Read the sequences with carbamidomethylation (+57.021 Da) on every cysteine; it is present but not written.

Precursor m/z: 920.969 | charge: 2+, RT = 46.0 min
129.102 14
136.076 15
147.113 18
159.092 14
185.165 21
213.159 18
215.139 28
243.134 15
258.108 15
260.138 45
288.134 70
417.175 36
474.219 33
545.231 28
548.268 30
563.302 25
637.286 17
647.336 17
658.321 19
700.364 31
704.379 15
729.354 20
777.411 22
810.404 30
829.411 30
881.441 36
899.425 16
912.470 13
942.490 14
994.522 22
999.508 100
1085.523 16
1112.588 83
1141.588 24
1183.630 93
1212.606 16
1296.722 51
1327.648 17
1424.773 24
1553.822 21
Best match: TWEQLALGLEHSETVK
Probability: 90%
Formula: C82H129N21O27
Monoisotopic mass: 1839.9367 Da
Explained intensity: 79%
Backbone bonds with an ion: 11 of 15
From protein: Thioredoxin domain-containing protein 5 (TXNDC5, Q8NBS9)
Species: Homo sapiens
Neutral mass: 1839.923 Da
Identified fragments: {"129.102": "y1-H2O", "147.113": "y1", "159.092": "imm W", "215.139": "int LE-CO", "243.134": "int LE", "258.108": "int EQ", "260.138": "a2", "288.134": "b2", "417.175": "b3", "545.231": "b4", "563.302": "y5", "658.321": "b5", "700.364": "y6", "704.379": "y13-NH3^2", "729.354": "b6", "777.411": "y14^2", "829.411": "y7", "881.441": "b8-H2O", "912.470": "precursor-NH3^2", "942.490": "y8", "994.522": "b9-H2O", "999.508": "y9", "1112.588": "y10", "1141.588": "b10", "1183.630": "y11", "1296.722": "y12", "1424.773": "y13", "1553.822": "y14"}
Another precursor seems to contribute: VLSDVDAFIAYVGTDQK (2+), giving b2 213.159, y5 548.268, y6 647.336, y7 810.404, y12 1327.648

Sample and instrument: Source species: Homo sapiens. Experimental condition: run type: fraction series; strain: Hep3B; material: cells; health: hepatocellular carcinoma; method: Q Exactive, data-dependent LC-MS/MS; fraction: fraction 11. The experiment used HCD for fragmentation.